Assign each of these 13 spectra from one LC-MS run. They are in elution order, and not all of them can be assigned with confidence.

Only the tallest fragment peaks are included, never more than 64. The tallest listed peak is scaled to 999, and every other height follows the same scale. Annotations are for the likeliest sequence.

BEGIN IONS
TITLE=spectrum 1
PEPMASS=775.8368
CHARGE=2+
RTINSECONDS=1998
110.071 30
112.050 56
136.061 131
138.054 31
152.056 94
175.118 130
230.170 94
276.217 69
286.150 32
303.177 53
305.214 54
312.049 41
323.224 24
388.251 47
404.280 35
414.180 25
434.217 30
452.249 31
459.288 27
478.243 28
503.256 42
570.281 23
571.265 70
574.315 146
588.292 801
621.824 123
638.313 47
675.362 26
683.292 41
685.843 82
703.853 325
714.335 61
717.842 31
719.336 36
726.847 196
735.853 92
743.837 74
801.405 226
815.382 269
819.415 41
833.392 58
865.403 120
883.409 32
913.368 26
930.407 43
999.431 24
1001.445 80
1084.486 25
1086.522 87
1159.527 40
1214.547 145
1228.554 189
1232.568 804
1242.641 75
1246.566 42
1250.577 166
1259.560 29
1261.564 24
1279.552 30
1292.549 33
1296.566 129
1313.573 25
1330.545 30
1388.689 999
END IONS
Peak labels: 175.118 = y1, 303.177 = y2, 434.217 = y3, 588.292 = y5, 452.249 = b1, 638.313 = b3, 286.150 = y2-NH3, 571.265 = y5-NH3, 714.335 = y7-H3PO4, 815.382 = y8-H3PO4, 930.407 = y9-H3PO4, 1001.445 = y10-H3PO4, 459.288 = b2-CH4SO, 574.315 = b3-CH4SO, 675.362 = b4-CH4SO, 865.403 = b6-H3PO4, 726.847 = parent-H3PO4^2+, 743.837 = parent-CH4SO^2+, 414.180 = internal PGMQ, 305.214 = cleaved tag
Best match: [TMTpro]-M[Oxidation]ADTGS[Phospho]PGMQR
Conf.: secure
Runners-up: none close
Matched intensity: 33%

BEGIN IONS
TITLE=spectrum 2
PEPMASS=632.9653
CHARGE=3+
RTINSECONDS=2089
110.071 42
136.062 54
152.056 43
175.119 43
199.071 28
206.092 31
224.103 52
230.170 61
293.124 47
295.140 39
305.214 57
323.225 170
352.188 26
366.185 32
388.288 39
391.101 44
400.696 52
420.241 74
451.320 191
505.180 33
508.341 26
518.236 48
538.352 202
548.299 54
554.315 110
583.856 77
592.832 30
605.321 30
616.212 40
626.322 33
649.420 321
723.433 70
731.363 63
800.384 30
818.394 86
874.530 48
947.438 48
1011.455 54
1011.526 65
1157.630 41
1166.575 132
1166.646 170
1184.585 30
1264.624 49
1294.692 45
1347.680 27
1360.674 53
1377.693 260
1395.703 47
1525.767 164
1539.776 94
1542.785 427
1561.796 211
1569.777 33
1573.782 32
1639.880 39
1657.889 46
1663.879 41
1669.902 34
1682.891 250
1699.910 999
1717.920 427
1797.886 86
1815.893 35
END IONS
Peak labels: 451.320 = y1, 538.352 = y2, 723.433 = y4, 420.241 = b1, 548.299 = b2, 605.321 = b3, 731.363 = b5-H3PO4, 818.394 = b6-H3PO4, 947.438 = b7-H3PO4, 305.214 = cleaved tag
Best match: [TMTpro]-DQGS[Phospho]GSEEGQSK[TMTpro]
Conf.: probable
Runners-up: none close
Matched intensity: 14%

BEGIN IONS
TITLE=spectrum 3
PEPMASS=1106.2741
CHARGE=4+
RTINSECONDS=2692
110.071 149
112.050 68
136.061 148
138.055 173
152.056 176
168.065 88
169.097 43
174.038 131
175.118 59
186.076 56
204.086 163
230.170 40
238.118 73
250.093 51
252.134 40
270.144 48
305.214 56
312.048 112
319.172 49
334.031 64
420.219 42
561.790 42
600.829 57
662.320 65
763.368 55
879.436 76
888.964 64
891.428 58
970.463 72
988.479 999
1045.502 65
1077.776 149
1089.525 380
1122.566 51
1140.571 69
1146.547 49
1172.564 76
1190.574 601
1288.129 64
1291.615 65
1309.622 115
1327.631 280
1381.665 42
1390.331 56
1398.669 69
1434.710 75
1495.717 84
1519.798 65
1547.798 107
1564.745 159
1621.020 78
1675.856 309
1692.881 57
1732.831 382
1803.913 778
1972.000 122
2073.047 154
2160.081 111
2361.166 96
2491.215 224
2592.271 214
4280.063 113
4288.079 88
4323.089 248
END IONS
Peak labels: 175.118 = y1, 319.172 = y3, 420.219 = y4, 662.320 = y6, 763.368 = y7, 891.428 = y8, 988.479 = y9, 1089.525 = y10, 1190.574 = y11, 1327.631 = y12, 1398.669 = y13, 1495.717 = y14, 879.436 = b5, 1122.566 = b7, 561.790 = b7^2+, 1434.710 = b10, 1547.798 = b11, 1675.856 = b12, 1803.913 = b13, 1972.000 = b15, 2073.047 = b16, 2160.081 = b17, 2491.215 = b20, 2592.271 = b21, 970.463 = y9-H2O, 1172.564 = y11-H2O, 1309.622 = y12-H2O, 1564.745 = y15-H3PO4, 1732.831 = y17-H3PO4, 1288.129 = b21-NH3^2+, 1519.798 = a11, 169.097 = internal PA, 252.134 = internal PAT-H2O, 270.144 = internal PAT, 110.071 = Imm-H, 305.214 = cleaved tag
Best match: [TMTpro]-TQSEESRPQSLQQPATSTTETPAS[Phospho]PAHTTPQTQNTSGR
Conf.: secure
Runners-up: none close
Matched intensity: 70%

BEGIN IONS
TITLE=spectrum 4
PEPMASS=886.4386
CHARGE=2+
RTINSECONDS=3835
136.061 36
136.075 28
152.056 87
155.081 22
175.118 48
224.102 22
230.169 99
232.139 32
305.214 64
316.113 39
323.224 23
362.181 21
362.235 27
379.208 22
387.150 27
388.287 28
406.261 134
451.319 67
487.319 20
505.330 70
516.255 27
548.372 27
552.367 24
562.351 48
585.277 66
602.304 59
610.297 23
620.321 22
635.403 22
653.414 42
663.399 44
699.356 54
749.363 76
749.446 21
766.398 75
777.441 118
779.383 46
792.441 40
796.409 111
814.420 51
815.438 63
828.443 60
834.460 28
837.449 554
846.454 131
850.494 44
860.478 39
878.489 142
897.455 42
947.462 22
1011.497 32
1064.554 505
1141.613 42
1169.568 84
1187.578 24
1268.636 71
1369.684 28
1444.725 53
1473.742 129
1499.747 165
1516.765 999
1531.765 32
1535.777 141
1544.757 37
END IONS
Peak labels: 175.118 = y1, 232.139 = y2, 379.208 = y3, 406.261 = b1, 505.330 = b2, 562.351 = b3, 663.399 = b4, 777.441 = b5, 878.489 = b6, 362.181 = y3-NH3, 516.255 = y5-NH3, 602.304 = y6-H3PO4, 699.356 = y7-H3PO4, 796.409 = y8-H3PO4, 897.455 = y9-H3PO4, 1011.497 = y10-H3PO4, 1169.568 = y12-H3PO4, 1268.636 = y13-H3PO4, 487.319 = b2-H2O, 860.478 = b6-H2O, 1141.613 = b9-H3PO4, 635.403 = a4, 749.446 = a5, 850.494 = a6, 837.449 = parent-H3PO4^2+, 305.214 = cleaved tag
Best match: [TMTpro]-TVGTNTPPS[Phospho]PGFGR
Conf.: secure
Runners-up: none close
Matched intensity: 37%

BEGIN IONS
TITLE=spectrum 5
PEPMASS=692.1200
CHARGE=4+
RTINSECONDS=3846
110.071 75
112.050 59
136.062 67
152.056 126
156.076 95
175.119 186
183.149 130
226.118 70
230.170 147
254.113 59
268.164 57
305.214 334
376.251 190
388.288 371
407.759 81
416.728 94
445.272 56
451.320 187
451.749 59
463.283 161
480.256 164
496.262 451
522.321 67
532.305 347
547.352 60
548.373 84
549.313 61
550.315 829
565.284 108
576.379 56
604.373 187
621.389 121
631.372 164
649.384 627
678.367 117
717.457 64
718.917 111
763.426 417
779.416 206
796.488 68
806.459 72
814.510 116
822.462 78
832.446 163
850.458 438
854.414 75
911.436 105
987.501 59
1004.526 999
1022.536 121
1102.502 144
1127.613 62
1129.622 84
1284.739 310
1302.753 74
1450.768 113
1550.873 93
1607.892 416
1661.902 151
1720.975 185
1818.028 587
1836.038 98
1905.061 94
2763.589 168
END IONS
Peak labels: 175.119 = y1, 496.262 = y4, 1102.502 = y9, 376.251 = b1, 463.283 = b2, 550.315 = b3, 649.384 = b4, 763.426 = b5, 850.458 = b6, 565.284 = y5-H3PO4, 678.367 = y6-H3PO4, 779.416 = y7-H3PO4, 1004.526 = y9-H3PO4, 718.917 = y10-H3PO4^2+, 1550.873 = y11-H3PO4, 1607.892 = y12-H3PO4, 1720.975 = y13-H3PO4, 1818.028 = y14-H3PO4, 1905.061 = y15-H3PO4, 445.272 = b2-H2O, 532.305 = b3-H2O, 631.372 = b4-H2O, 832.446 = b6-H2O, 522.321 = a3, 621.389 = a4, 822.462 = a6, 226.118 = internal PQ, 268.164 = internal PLG, 547.352 = internal NK[TMTpro], 604.373 = internal GNK[TMTpro], 717.457 = internal LGNK[TMTpro], 814.510 = internal PLGNK[TMTpro], 110.071 = Imm-H, 305.214 = cleaved tag
Best match: [TMTpro]-ASSVNSPLGNK[TMTpro]PQTLS[Phospho]PSHR
Conf.: secure
Runners-up: none close
Matched intensity: 71%

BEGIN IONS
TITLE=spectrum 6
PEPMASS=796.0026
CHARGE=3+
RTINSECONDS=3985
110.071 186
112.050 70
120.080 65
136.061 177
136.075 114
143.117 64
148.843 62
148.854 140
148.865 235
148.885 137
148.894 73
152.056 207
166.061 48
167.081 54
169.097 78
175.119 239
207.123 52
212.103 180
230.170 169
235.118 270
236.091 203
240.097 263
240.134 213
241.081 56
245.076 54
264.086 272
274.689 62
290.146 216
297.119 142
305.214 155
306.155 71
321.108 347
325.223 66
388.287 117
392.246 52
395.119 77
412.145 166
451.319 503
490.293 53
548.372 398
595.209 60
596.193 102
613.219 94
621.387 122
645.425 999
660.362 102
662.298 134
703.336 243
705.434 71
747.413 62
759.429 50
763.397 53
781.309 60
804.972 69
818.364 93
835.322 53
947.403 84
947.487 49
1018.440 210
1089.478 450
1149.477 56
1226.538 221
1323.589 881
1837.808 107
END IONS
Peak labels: 175.119 = y1, 290.146 = y2, 703.336 = y6, 818.364 = y7, 947.403 = y8, 1018.440 = y9, 1089.478 = y10, 1226.538 = y11, 1323.589 = y12, 662.298 = y12^2+, 240.097 = b2-H3PO4, 297.119 = b3-H3PO4, 412.145 = b4-H3PO4, 613.219 = b6-H3PO4, 781.309 = b8-H3PO4, 240.134 = internal PAA, 306.155 = internal PHA, 110.071 = Imm-H
Best match: [Acetyl]-S[Phospho]QGDSNPAAIPHAAEDIQGDDR
Conf.: probable
Runners-up: none close
Matched intensity: 38%

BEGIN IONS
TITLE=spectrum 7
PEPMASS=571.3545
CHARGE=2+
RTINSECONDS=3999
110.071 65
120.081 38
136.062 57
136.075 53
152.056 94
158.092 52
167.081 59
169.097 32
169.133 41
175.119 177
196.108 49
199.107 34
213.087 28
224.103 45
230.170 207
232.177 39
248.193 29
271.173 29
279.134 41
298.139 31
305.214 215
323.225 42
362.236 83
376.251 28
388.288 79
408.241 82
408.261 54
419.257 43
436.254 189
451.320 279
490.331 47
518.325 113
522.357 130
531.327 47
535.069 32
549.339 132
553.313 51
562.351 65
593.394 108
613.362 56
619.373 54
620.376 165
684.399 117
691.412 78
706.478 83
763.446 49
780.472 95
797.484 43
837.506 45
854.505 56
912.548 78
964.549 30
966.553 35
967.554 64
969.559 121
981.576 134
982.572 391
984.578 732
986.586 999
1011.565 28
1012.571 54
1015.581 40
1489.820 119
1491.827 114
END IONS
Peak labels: 175.119 = y1, 780.472 = y8, 362.236 = b1, 613.362 = b4, 684.399 = b5, 797.484 = b6, 854.505 = b7, 158.092 = y1-NH3, 763.446 = y8-NH3, 562.351 = parent-H2O^2+, 305.214 = cleaved tag
Best match: [TMTpro]-GPPGALGLR
Conf.: probable
Runners-up: none close
Matched intensity: 15%

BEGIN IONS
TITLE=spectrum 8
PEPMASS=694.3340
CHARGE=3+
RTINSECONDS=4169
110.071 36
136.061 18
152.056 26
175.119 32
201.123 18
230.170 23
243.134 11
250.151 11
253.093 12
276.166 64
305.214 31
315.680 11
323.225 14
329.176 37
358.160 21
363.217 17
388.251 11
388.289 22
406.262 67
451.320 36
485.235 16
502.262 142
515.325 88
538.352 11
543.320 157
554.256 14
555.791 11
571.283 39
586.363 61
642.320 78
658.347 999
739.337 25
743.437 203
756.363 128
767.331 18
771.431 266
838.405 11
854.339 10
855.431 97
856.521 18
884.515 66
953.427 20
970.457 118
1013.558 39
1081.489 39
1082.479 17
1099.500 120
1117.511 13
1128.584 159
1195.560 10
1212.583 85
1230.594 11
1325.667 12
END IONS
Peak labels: 175.119 = y1, 276.166 = y2, 502.262 = y4, 854.339 = y7, 406.262 = b1, 543.320 = b2, 658.347 = b3, 771.431 = b4, 884.515 = b5, 1013.558 = b6, 1128.584 = b7, 485.235 = y4-NH3, 571.283 = y5-H3PO4, 642.320 = y6-H3PO4, 756.363 = y7-H3PO4, 855.431 = y8-H3PO4, 970.457 = y9-H3PO4, 1099.500 = y10-H3PO4, 1212.583 = y11-H3PO4, 1325.667 = y12-H3PO4, 555.791 = b7-H2O^2+, 515.325 = a2, 743.437 = a4, 856.521 = a5, 243.134 = internal LE, 253.093 = internal HD, 358.160 = internal LED, 110.071 = Imm-H, 305.214 = cleaved tag
Best match: [TMTpro]-THDILEDVNAS[Phospho]PETR
Conf.: secure
Runners-up: none close
Matched intensity: 86%

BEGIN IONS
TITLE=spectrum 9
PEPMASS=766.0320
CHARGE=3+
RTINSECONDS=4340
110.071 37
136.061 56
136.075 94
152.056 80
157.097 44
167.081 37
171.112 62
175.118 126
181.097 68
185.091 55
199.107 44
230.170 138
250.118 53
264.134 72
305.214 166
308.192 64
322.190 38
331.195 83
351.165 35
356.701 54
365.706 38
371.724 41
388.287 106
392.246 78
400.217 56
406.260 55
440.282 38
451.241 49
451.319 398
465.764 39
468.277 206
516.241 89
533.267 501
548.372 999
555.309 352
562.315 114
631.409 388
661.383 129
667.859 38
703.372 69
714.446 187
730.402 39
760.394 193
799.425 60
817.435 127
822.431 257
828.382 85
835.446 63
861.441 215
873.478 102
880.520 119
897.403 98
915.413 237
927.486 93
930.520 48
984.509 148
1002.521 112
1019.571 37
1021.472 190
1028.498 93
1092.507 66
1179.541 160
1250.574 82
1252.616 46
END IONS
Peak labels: 175.118 = y1, 533.267 = y5, 703.372 = y7, 760.394 = y8, 861.441 = y9, 1021.472 = y10, 1092.507 = y11, 1179.541 = y12, 1250.574 = y13, 406.260 = b1, 516.241 = y5-NH3, 562.315 = b3-H3PO4, 661.383 = b4-H3PO4, 828.382 = b5-H2O, 835.446 = b6-H3PO4, 915.413 = b6-H2O, 1028.498 = b7-H2O, 1019.571 = b8-H3PO4, 305.214 = cleaved tag
Best match: [TMTpro]-TS[Phospho]SVSSLASAC[Carbamidomethyl]TGGIPSSSR
Conf.: uncertain
Runners-up: [TMTpro]-TSS[Phospho]VSSLASAC[Carbamidomethyl]TGGIPSSSR (uncertain)
Localization is not certain.

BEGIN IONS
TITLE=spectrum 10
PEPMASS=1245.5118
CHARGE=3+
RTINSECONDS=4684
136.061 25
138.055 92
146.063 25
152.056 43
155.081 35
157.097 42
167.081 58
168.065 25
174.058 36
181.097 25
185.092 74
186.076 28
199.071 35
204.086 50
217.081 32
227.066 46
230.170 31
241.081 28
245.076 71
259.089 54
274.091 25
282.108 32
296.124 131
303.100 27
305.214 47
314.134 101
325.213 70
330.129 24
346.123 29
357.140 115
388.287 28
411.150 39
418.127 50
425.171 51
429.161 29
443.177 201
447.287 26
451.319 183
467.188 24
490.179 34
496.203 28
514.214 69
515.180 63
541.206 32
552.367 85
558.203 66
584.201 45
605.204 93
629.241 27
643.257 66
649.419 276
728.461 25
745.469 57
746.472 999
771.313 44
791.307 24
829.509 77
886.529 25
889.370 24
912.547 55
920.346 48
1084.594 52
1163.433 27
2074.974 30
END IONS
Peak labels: 451.319 = y1, 552.367 = y2, 649.419 = y3, 325.213 = y3^2+, 746.472 = y4, 174.058 = b1, 303.100 = b2, 418.127 = b3, 515.180 = b4, 728.461 = y4-H2O, 829.509 = y5-H3PO4, 584.201 = b5-H2O, 146.063 = a1, 155.081 = internal PG, 157.097 = internal PS-CO, 167.081 = internal PS-H2O, 185.092 = internal PS, 199.071 = internal SE-H2O, 217.081 = internal SE, 227.066 = internal ED-H2O, 245.076 = internal ED, 296.124 = internal PSE-H2O, 314.134 = internal PSE, 330.129 = internal EEA, 346.123 = internal SEE, 357.140 = internal PSGD, 429.161 = internal EDPS, 443.177 = internal PSEE, 490.179 = internal PGM[Oxidation]GM, 514.214 = internal PSEEA, 605.204 = internal PGM[Oxidation]GMD, 643.257 = internal PSEEAE, 305.214 = cleaved tag
Best match: [Acetyl]-MEDPSEEAEQPSGDPGM[Oxidation]GMDSVEAGDTT[Phospho]PPTK[TMTpro]
Conf.: probable
Runners-up: none close
Matched intensity: 74%

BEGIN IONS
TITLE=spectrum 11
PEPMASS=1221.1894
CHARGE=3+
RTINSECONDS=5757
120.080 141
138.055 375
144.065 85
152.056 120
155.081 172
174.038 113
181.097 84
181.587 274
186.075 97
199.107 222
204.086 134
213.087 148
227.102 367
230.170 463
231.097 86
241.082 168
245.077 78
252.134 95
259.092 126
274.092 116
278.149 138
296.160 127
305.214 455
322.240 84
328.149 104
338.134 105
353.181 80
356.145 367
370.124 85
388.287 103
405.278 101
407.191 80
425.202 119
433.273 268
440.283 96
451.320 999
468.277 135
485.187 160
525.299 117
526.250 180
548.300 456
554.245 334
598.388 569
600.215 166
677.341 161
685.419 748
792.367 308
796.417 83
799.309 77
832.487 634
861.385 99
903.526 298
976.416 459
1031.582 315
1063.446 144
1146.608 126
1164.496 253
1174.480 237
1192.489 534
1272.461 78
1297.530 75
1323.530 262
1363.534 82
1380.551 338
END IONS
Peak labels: 451.320 = y1, 598.388 = y2, 685.419 = y3, 832.487 = y4, 903.526 = y5, 1031.582 = y7, 1146.608 = y8, 433.273 = b1, 548.300 = b2, 677.341 = b3, 792.367 = b4, 861.385 = b5-H3PO4, 976.416 = b6-H3PO4, 1063.446 = b7-H3PO4, 1192.489 = b8-H3PO4, 1272.461 = b8-H2O, 1323.530 = b9-H3PO4, 1380.551 = b10-H3PO4, 405.278 = a1, 155.081 = internal GP, 181.097 = internal PT-H2O, 199.107 = internal PT, 213.087 = internal TE-H2O, 227.102 = internal EP, 231.097 = internal TE, 241.082 = internal EE-H2O, 245.077 = internal DE, 252.134 = internal GPP, 259.092 = internal EE, 278.149 = internal PPT-H2O, 296.160 = internal PPT, 328.149 = internal PTE, 338.134 = internal EEP-H2O, 353.181 = internal GPPT, 356.145 = internal EEP, 425.202 = internal PPTE, 485.187 = internal EEPE, 554.245 = internal PPTEE, 600.215 = internal PEEED, 120.080 = Imm-F, 305.214 = cleaved tag
Best match: [TMTpro]-QDEDS[Phospho]DSEMGPPTEEPEEEDGAAFSFK[TMTpro]
Conf.: probable
Runners-up: none close
Matched intensity: 76%

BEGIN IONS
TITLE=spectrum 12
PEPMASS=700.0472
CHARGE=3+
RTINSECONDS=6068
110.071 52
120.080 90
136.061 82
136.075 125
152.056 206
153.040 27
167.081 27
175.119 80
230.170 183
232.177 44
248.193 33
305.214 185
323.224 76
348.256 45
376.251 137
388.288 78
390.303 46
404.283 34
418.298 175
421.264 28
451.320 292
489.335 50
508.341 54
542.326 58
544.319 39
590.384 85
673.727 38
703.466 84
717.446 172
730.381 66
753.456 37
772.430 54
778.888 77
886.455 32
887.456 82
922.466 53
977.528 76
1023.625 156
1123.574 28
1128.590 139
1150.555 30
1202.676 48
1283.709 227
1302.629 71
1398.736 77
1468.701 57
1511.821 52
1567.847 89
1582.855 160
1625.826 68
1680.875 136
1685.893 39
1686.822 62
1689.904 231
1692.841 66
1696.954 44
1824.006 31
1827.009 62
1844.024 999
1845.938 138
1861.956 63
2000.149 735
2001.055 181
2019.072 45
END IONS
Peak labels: 451.320 = y1, 421.264 = y4^2+, 418.298 = b1, 489.335 = b2, 717.446 = b4, 977.528 = b6, 753.456 = y3-NH3, 1023.625 = y6-H3PO4, 1283.709 = y8-H3PO4, 1398.736 = y9-H3PO4, 1511.821 = y10-H3PO4, 1582.855 = y11-H3PO4, 390.303 = a1, 136.075 = Imm-Y, 305.214 = cleaved tag
Best match: [TMTpro]-LALDMEIS[Phospho]AYRK[TMTpro]
Conf.: secure
Runners-up: none close
Matched intensity: 26%

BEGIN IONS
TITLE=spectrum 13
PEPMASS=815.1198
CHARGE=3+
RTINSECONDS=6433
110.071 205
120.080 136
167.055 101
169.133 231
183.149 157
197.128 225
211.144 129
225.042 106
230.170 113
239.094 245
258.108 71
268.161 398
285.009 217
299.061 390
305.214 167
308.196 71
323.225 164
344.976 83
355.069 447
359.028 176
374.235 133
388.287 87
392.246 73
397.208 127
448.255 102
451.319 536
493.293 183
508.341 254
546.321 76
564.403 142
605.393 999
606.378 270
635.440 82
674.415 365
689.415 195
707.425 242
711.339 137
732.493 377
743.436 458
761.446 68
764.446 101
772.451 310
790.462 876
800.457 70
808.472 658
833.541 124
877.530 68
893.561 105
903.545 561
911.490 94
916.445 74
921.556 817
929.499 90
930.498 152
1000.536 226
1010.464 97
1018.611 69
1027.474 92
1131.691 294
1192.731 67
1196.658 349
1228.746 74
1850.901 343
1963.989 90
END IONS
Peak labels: 451.319 = y1, 508.341 = y2, 605.393 = y3, 916.445 = y6, 392.246 = b1, 493.293 = b2, 606.378 = b3, 707.425 = b4, 808.472 = b5, 921.556 = b6, 1018.611 = b7, 1131.691 = b8, 1228.746 = b9, 674.415 = y4-H3PO4, 761.446 = y5-H3PO4, 1027.474 = y7-H2O, 689.415 = b4-H2O, 790.462 = b5-H2O, 903.545 = b6-H2O, 893.561 = a6, 169.133 = internal PV-CO, 183.149 = internal LP-CO, 197.128 = internal PV, 211.144 = internal LP, 258.108 = internal AEG, 308.196 = internal PLP, 397.208 = internal PVAE, 305.214 = cleaved tag
Best match: [TMTpro]-STLTTLPLPVAEGSS[Phospho]PGK[TMTpro]
Conf.: probable
Runners-up: none close
Matched intensity: 55%

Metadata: The sample was obtained from Mus musculus. Conditions of this sample: material: chondrocytes; extract: phosphopeptide enriched (Fe-NTA); fraction: 07. Enzymatic digestion was performed using trypsin. Measurements were performed with Orbitrap Fusion Lumos as the instrument.